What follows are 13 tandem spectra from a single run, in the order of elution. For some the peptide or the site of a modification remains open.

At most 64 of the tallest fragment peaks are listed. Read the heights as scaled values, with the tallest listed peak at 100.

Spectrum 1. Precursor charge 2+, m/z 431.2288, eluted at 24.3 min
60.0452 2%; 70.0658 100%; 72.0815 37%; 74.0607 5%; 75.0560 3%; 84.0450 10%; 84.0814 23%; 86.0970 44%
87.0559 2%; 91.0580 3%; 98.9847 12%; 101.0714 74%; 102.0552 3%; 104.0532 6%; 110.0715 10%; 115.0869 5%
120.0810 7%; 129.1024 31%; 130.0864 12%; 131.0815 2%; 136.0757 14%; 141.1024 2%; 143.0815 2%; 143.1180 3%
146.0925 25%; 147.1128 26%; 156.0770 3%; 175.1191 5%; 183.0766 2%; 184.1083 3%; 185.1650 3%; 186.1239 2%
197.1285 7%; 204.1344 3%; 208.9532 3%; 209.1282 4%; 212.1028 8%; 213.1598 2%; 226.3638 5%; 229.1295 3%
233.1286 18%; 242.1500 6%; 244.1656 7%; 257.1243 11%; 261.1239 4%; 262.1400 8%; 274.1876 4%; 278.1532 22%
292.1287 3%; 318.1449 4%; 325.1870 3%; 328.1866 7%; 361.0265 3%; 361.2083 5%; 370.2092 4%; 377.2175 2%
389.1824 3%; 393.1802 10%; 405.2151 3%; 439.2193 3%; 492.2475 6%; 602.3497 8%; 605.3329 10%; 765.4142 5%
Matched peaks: y1 +K at 147.1128; y2 +M at 278.1532; y3 +D at 393.1802; y4 +V at 492.2475; y5 +L at 605.3329; b2 +[Carbamidomethyl]-AQ at 257.1243; b3 +L at 370.2092; y1-H2O at 129.1024; y1-NH3 at 130.0864; y2-NH3 at 261.1239; a1 at 101.0714; a2 at 229.1295; internal LVD at 328.1866; imm. V at 72.0815; imm. Q-NH3 at 84.0450; imm. K-NH3 at 84.0814; imm. L/I at 86.0970; imm. M at 104.0532
Top candidate: [Carbamidomethyl]-AQLVDMK
Estimated confidence: moderate, 75%

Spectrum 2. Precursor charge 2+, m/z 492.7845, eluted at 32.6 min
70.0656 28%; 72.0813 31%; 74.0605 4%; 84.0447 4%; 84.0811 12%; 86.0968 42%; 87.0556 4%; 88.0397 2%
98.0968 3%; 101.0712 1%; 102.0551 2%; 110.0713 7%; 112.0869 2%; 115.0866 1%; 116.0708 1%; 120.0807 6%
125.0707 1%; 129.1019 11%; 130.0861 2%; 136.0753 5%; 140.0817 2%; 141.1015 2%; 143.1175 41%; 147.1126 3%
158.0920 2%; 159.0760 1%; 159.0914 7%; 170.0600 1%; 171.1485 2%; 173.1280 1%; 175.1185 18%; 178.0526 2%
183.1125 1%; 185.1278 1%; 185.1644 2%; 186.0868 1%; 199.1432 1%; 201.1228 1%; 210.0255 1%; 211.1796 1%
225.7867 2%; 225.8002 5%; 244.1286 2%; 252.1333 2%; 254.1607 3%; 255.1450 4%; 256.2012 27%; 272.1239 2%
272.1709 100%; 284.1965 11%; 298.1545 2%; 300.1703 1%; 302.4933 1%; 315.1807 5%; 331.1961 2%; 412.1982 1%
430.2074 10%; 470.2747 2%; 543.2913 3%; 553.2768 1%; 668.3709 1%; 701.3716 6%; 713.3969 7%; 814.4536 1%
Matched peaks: y1 +R at 175.1185; y2 +P at 272.1709; y5 +WKD at 701.3716; y6 +L at 814.4536; b2 +[Carbamidomethyl]-LL at 284.1965; b3 +W at 470.2747; b5 +KD at 713.3969; y1-NH3 at 158.0920; y2-H2O at 254.1607; y2-NH3 at 255.1450; a1 at 143.1175; a2 at 256.2012; internal KD at 244.1286; internal LW at 300.1703; internal WK at 315.1807; internal WKD at 430.2074; internal LWKD at 543.2913; imm. P at 70.0656; imm. K-NH3 at 84.0811; imm. L/I at 86.0968; imm. D at 88.0397; imm. R-NH3 at 112.0869; imm. W at 159.0914
Top candidate: [Carbamidomethyl]-LLWKDPR
Estimated confidence: strong, 90%
Precursor mass error: -0.8 ppm
Taxon: Homo sapiens

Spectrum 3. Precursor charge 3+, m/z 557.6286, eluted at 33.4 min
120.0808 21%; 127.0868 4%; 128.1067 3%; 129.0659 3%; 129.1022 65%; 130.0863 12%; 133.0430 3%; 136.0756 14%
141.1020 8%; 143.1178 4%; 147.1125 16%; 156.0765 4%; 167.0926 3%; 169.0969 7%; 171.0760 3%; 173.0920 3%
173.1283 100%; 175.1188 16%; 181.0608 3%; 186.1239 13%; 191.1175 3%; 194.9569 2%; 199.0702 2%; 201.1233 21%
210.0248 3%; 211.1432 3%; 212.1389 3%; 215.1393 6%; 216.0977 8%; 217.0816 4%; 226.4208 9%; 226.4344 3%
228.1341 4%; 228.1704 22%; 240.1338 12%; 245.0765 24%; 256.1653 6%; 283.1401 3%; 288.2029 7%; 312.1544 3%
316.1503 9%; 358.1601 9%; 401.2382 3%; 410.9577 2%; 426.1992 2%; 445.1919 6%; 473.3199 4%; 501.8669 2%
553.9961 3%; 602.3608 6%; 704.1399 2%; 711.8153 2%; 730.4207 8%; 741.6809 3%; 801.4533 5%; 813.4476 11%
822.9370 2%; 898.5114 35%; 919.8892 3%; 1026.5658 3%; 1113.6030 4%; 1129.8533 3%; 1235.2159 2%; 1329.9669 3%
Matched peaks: y1 +R at 175.1188; y3 +LK[Carbamidomethyl] at 473.3199; y4 +E at 602.3608; y5 +Q at 730.4207; y6 +A at 801.4533; y7 +P at 898.5114; y8 +Q at 1026.5658; y9 +S at 1113.6030; b2 +SL at 201.1233; b3 +D at 316.1503; b4 +E at 445.1919; a2 at 173.1283; internal LDE at 358.1601; internal PAQE at 426.1992
Top candidate: SLDEISQPAQELK[Carbamidomethyl]R
Estimated confidence: moderate, 70%

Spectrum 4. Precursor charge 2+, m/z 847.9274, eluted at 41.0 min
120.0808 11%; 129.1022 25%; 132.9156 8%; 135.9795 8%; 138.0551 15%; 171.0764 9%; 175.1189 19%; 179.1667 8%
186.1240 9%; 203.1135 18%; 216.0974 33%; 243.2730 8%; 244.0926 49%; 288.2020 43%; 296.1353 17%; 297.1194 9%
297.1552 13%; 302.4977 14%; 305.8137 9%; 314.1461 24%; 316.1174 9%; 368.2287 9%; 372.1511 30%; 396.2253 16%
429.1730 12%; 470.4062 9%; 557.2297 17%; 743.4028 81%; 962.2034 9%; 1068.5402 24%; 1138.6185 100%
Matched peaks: y1 +R at 175.1189; y2 +L at 288.2020; y7 at 743.4028; y11 at 1138.6185; b2 +[Carbamidomethyl]-DA at 244.0926; b3 +Q at 372.1511; b4 +G at 429.1730; b5 +Q at 557.2297; a2 at 216.0974; internal PQA at 297.1552; internal QGQ at 314.1461; internal PQAV at 396.2253
Top candidate: [Carbamidomethyl]-DAQGQPQAVPVSGDLR
Estimated confidence: very weak, 35%

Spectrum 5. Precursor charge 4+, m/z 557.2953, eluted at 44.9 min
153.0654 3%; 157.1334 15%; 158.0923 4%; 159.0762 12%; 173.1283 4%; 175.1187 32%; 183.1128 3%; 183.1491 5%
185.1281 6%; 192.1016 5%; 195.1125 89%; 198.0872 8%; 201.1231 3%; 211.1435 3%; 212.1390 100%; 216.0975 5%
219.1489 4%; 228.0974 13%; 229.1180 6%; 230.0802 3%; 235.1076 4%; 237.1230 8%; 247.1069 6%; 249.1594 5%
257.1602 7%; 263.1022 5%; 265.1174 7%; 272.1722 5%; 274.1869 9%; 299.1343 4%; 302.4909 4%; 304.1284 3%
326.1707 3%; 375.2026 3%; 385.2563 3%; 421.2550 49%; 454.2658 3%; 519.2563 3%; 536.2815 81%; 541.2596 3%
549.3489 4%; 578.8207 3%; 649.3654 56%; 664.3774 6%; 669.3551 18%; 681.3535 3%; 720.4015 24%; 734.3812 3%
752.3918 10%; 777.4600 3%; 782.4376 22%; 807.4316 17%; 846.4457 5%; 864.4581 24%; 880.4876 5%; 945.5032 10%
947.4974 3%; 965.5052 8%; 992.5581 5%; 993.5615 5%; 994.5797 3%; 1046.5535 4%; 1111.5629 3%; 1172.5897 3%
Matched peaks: y1 +R at 175.1187; y2 +V at 274.1869; y3 +F at 421.2550; y4 +D at 536.2815; y5 +L at 649.3654; y6 +A at 720.4015; y7 +S at 807.4316; y8 +G at 864.4581; y9 +T at 965.5052; y1-NH3 at 158.0923; y2-NH3 at 257.1602; y4-NH3 at 519.2563; y8-H2O at 846.4457; y9-H2O at 947.4974; internal AL-CO at 157.1334; internal SA at 159.0762; internal PL-CO at 183.1491; internal AL at 185.1281; internal GSA-H2O at 198.0872; internal LD-CO at 201.1231; internal PL at 211.1435; internal GSA at 216.0975; internal LD at 229.1180; internal DF-CO at 235.1076; internal YT-CO at 237.1230; internal YT-H2O at 247.1069; internal DF at 263.1022; internal YT at 265.1174; internal PLD at 326.1707; internal KPLD at 454.2658; internal PLDGSA at 541.2596
Top candidate: [Carbamidomethyl]-KMKPLDGSALYTGSALDFVR
Estimated confidence: very weak, 30%

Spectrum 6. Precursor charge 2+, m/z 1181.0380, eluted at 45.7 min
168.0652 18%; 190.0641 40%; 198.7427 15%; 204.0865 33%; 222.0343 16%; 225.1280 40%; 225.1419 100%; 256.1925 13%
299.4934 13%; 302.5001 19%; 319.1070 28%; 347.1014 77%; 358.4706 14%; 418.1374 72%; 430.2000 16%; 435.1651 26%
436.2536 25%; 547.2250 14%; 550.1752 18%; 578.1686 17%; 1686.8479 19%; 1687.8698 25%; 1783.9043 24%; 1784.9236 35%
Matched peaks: y4 at 436.2536; y17 at 1686.8479; y18 +P at 1783.9043; b2 +[Carbamidomethyl]-C[Carbamidomethyl]E at 347.1014; b3 +A at 418.1374; b4 +C[Carbamidomethyl] at 578.1686; a1 at 190.0641; a2 at 319.1070; a4 at 550.1752
Top candidate: [Carbamidomethyl]-C[Carbamidomethyl]EAC[Carbamidomethyl]PPGYSGPTHQGVGLAFAK
Estimated confidence: very weak, 35%

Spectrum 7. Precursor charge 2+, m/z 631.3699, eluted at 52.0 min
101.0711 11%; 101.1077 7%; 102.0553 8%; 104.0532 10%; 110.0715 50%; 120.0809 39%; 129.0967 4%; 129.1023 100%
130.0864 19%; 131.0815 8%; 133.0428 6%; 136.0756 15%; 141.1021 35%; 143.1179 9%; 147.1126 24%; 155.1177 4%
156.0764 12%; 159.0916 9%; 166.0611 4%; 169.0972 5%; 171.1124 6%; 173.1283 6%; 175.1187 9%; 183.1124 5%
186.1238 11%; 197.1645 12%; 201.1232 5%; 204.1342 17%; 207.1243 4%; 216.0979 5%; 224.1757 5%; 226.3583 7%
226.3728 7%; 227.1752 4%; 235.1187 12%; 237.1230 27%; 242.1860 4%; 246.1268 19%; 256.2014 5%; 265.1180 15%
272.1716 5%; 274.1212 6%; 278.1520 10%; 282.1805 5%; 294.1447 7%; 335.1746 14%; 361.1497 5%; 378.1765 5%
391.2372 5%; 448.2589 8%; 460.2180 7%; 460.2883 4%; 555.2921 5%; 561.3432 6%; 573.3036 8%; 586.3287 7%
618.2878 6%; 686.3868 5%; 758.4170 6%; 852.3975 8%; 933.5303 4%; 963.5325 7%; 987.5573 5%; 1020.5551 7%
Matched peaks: y1 +K at 147.1126; y2 +M[Carbamidomethyl] at 335.1746; y3 +L at 448.2589; y4 +L at 561.3432; y7 +SWV at 933.5303; y8 +S at 1020.5551; b2 +KL at 242.1860; y1-H2O at 129.1023; y1-NH3 at 130.0864; b2-H2O at 224.1757; a1 at 101.1077; imm. M at 104.0532; imm. W at 159.0916
Top candidate: KLSSWVLLM[Carbamidomethyl]K
Estimated confidence: weak, 50%
Next best: [Carbamidomethyl]-KLSSWVLLMK - very weak, 15%; K[Carbamidomethyl]LSSWVLLMK - very weak, 5%

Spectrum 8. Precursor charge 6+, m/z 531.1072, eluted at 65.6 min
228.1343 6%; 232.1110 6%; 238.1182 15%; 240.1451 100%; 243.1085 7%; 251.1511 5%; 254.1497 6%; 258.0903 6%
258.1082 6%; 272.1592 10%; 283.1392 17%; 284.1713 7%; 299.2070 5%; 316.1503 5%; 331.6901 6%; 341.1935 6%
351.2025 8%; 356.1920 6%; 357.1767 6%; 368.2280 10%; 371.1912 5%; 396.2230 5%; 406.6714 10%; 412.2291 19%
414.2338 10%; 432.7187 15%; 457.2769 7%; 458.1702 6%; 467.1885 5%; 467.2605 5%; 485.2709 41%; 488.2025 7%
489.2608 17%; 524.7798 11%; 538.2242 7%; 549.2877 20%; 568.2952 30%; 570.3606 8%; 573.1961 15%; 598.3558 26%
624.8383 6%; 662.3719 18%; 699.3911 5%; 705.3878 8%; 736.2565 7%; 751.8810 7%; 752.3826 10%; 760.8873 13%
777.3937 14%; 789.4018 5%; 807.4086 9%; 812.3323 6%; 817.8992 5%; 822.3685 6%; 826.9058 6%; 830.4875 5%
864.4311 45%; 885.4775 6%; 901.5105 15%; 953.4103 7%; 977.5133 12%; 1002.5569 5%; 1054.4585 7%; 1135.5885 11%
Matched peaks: y2 +H[Carbamidomethyl]K at 341.1935; y3 +A at 412.2291; y4 +H at 549.2877; y5 +L at 662.3719; y5++ at 331.6901; y6 +D at 777.3937; y7 +S at 864.4311; y7++ at 432.7187; y8 +L at 977.5133; y8++ at 489.2608; y9++ +A at 524.7798; y10 +S at 1135.5885; y10++ at 568.2952; y11++ +L at 624.8383; b3 +KVA at 299.2070; b4 +D at 414.2338; b5 +A at 485.2709; b6 +L at 598.3558; b15++ at 760.8873; b4-H2O at 396.2230; b5-H2O at 467.2605; b15-H2O++ at 751.8810; b16-NH3++ at 817.8992; a5 at 457.2769; a6 at 570.3606; internal LH at 251.1511; internal ALS-H2O at 254.1497; internal ADA at 258.1082; internal ALS at 272.1592; internal PNA at 283.1392; internal LSD at 316.1503; internal NAVA at 356.1920; internal VADA at 357.1767; internal ADAL at 371.1912; internal DMPN at 458.1702; internal HVDD at 467.1885; b15-H2O++ isotope at 752.3826
Top candidate: KVADALTNAVAHVDDMPNALSALSDLHAH[Carbamidomethyl]K
Estimated confidence: moderate, 65%

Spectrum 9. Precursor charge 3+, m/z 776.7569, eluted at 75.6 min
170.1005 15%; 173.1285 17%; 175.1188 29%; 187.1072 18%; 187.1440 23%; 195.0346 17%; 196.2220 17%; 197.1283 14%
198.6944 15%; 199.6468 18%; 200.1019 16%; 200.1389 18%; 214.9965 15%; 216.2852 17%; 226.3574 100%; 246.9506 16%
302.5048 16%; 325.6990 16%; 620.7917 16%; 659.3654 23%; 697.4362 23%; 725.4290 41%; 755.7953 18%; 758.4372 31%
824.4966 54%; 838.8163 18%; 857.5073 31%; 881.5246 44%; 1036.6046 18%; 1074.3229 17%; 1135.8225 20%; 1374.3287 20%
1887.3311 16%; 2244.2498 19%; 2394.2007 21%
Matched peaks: y1 +R at 175.1188; y5 at 659.3654; y6 +V at 758.4372; y7 +V at 857.5073; b6 at 725.4290; b7 +V at 824.4966; b8 +G at 881.5246; a6 at 697.4362
Top candidate: [Carbamidomethyl]-RLGELVVGPYDNTVVLEELR
Estimated confidence: very weak, 25%
Next best: RLGE[Carbamidomethyl]LVVGPYDNTVVLEELR - very weak, 5%

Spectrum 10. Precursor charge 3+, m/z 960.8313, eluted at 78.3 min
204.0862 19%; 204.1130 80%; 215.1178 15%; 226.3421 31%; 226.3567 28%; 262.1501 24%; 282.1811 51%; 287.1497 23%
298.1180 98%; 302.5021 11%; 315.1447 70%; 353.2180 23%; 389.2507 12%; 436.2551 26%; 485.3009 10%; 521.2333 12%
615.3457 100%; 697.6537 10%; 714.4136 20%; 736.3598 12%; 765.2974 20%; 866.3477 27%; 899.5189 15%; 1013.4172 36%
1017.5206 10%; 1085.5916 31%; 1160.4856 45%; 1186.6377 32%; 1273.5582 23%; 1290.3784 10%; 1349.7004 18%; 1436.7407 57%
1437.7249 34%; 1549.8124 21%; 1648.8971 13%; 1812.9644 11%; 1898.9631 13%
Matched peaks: y3 +ITR at 389.2507; y5 +PE at 615.3457; y6 +V at 714.4136; y7 +K[Carbamidomethyl] at 899.5189; y9 +GE at 1085.5916; y10 +T at 1186.6377; y11 +Y at 1349.7004; y12 +S at 1436.7407; y13 +I at 1549.8124; y14 +V at 1648.8971; y16 +SY at 1898.9631; b2 +WQ at 315.1447; b2-NH3 at 298.1180; a2 at 287.1497; internal PAI at 282.1811; internal PAIA at 353.2180
Top candidate: WQPAIATVDSYVISYTGEK[Carbamidomethyl]VPEITR
Estimated confidence: moderate, 70%

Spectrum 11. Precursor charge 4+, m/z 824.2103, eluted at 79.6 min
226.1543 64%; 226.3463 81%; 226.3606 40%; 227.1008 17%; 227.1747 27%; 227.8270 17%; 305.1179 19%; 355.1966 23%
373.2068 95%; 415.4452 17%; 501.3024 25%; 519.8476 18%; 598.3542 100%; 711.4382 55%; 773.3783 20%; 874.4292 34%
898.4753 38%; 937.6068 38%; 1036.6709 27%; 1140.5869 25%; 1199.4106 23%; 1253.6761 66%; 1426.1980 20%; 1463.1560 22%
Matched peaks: y3 +PEK at 373.2068; y4 +K at 501.3024; y5 +P at 598.3542; y6 +L at 711.4382; y8 +LI at 937.6068; y9 +V at 1036.6709; b8 at 898.4753; b10 +LE at 1140.5869; b11 +L at 1253.6761; y3-H2O at 355.1966; internal PK at 226.1543; internal PE at 227.1008; internal LI at 227.1747
Top candidate: [Carbamidomethyl]-RVAEGTQVLELPFKGDDITMVLILPKPEK
Estimated confidence: very weak, 30%

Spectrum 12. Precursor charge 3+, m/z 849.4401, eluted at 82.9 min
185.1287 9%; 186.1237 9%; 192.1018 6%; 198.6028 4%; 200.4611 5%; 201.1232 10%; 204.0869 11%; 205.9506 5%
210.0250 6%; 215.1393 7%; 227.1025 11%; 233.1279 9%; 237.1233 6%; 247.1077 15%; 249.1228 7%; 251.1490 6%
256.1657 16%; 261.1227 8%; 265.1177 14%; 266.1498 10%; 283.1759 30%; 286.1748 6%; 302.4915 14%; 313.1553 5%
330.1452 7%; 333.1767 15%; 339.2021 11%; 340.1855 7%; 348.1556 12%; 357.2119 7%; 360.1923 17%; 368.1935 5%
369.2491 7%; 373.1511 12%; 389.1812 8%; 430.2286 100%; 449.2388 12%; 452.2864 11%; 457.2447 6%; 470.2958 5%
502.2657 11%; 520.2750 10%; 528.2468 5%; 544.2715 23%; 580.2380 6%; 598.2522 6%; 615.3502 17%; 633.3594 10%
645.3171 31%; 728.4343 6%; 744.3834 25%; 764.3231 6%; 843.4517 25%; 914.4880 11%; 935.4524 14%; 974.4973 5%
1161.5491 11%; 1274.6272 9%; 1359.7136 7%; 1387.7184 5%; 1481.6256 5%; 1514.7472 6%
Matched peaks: y2 +K[Carbamidomethyl]E at 333.1767; y3 +P at 430.2286; y4 +N at 544.2715; y5 +T at 645.3171; y6 +V at 744.3834; y7 +V at 843.4517; y8 +A at 914.4880; b2 +YT at 265.1177; b4 +IA at 449.2388; b5 +A at 520.2750; b6 +L at 633.3594; b2-H2O at 247.1077; b3-H2O at 360.1923; b5-H2O at 502.2657; b6-H2O at 615.3502; b7-H2O at 728.4343; a2 at 237.1233; internal IA at 185.1287; internal LS at 201.1232; internal TI at 215.1393; internal PY-CO at 233.1279; internal IAA at 256.1657; internal PY at 261.1227; internal PK[Carbamidomethyl] at 283.1759; internal TIA at 286.1748; internal SPY-H2O at 330.1452; internal SPY at 348.1556; internal TIAA at 357.2119; internal IAAL at 369.2491; internal PYSYS at 598.2522
Top candidate: YTIAALLSPYSYSTTAVVTNPK[Carbamidomethyl]E
Estimated confidence: weak, 55%
Next best: YTIAALLSPYSYSTTAVVTNPKE[Carbamidomethyl] - very weak, 20%

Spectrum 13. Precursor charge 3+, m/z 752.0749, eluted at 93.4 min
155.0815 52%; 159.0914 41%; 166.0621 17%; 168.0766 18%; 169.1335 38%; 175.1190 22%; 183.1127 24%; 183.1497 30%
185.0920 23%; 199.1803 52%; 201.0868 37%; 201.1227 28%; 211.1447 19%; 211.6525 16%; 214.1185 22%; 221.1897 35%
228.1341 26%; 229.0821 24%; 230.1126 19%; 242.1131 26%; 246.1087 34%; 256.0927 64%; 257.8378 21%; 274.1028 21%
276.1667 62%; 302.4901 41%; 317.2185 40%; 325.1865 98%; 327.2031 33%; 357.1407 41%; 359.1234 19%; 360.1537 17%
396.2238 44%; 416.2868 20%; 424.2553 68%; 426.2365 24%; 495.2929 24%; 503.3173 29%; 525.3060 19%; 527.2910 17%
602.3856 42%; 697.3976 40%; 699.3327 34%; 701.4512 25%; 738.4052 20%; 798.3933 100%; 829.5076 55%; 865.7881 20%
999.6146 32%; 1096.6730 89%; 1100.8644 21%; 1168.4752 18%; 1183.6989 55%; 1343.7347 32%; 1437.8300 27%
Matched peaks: y3 +GIK at 317.2185; y4 +V at 416.2868; y5 +S at 503.3173; y6 +V at 602.3856; y7 +V at 701.4512; y8 +Q at 829.5076; y10 +GI at 999.6146; y11 +P at 1096.6730; y12 +S at 1183.6989; y13 +C[Carbamidomethyl] at 1343.7347; b2 +[Carbamidomethyl]-DT at 274.1028; b6 at 699.3327; b7 +V at 798.3933; b2-H2O at 256.0927; b3-H2O at 357.1407; a2 at 246.1087; internal SPG at 242.1131; internal PLN at 325.1865; internal LNV at 327.2031; internal PGIQ at 396.2238; internal PLNV at 424.2553; internal TPLN at 426.2365; internal PGIQV at 495.2929
Top candidate: [Carbamidomethyl]-DTTPLNVLC[Carbamidomethyl]SPGIQVVSVGIK
Estimated confidence: moderate, 65%
Next best: D[Carbamidomethyl]TTPLNVLC[Carbamidomethyl]SPGIQVVSVGIK - very weak, 10%

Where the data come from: The sample is from Homo sapiens. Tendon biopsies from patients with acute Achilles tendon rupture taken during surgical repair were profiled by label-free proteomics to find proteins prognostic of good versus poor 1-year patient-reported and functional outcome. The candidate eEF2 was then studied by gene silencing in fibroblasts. For digestion, trypsin was used. Fragmentation type: HCD.